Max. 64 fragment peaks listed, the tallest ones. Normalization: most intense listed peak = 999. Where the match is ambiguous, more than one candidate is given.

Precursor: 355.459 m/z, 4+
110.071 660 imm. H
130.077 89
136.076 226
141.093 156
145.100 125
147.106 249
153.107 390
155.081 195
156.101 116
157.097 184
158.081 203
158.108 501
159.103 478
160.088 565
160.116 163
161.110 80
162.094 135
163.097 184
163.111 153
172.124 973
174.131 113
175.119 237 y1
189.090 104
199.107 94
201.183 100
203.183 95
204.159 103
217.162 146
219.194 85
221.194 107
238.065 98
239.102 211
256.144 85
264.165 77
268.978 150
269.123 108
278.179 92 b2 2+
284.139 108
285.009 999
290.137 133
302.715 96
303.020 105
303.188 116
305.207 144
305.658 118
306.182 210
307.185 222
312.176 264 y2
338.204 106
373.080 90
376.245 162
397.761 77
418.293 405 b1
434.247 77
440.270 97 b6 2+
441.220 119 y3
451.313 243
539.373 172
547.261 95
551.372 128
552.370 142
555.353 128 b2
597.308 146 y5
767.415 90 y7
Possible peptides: {"(itraq8)-LHPGIGVEHR": 0.99}
Modified residues: an iTRAQ 8-plex tag on the N-terminus
Monoisotopic mass: 1417.8097 Da
Matched intensity: 18%
Cleavages seen: 8 of 9
From protein: Glucosidase II subunit alpha (C7M84_001073, A0A3R7PRD0)
Taxon: Penaeus vannamei

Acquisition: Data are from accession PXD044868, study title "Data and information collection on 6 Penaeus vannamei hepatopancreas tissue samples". The sample derives from Penaeus vannamei. The sample: material: hepatopancreas; treatment: white spot syndrome virus infection; time: 12 h post infection. enzyme=trypsin. These spectra were measured on Q Exactive HF.